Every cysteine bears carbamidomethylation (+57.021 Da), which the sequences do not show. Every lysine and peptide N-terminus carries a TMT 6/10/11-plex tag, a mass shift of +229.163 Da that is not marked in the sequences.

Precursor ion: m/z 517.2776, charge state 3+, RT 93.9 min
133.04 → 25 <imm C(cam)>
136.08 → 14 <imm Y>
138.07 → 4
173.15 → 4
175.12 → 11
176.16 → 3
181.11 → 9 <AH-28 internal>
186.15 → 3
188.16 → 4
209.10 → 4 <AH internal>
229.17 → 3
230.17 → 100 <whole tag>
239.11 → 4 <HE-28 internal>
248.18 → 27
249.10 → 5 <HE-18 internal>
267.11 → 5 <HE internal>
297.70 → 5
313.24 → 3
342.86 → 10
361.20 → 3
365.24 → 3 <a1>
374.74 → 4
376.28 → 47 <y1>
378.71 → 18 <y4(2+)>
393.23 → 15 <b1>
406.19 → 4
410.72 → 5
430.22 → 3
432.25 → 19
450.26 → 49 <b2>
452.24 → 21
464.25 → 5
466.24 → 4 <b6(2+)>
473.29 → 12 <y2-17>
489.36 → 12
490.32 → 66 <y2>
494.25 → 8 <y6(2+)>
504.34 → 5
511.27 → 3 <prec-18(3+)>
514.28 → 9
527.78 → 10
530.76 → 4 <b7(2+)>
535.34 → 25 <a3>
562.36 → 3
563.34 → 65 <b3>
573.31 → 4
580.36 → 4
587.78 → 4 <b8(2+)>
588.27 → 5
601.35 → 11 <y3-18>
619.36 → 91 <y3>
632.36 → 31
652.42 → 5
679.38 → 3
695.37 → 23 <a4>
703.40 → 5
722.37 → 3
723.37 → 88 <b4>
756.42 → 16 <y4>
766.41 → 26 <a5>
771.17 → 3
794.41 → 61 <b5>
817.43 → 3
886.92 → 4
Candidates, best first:
  YGICAHENK (99%)
Calculated monoisotopic mass: 1548.8124 Da | Precursor mass error: -0.9 ppm | Bonds covered: 8 of 8 | Source protein: Palmitoyltransferase ZDHHC13 (ZDHHC13, Q8IUH4) | Precursor neutral mass: 1548.811 Da | Residues the ladder does not order: none

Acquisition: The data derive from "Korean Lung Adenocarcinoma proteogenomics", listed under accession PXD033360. Species sampled: Homo sapiens. The sample: material: lung tissue; clinical group: never-smoker lung adenocarcinoma without EGFR or ALK alteration; extract: tryptic peptides, high-pH reversed-phase fraction, global proteome; fraction: 20. Cleavage enzyme: trypsin. Precursors were fragmented using HCD; instrument: Q Exactive.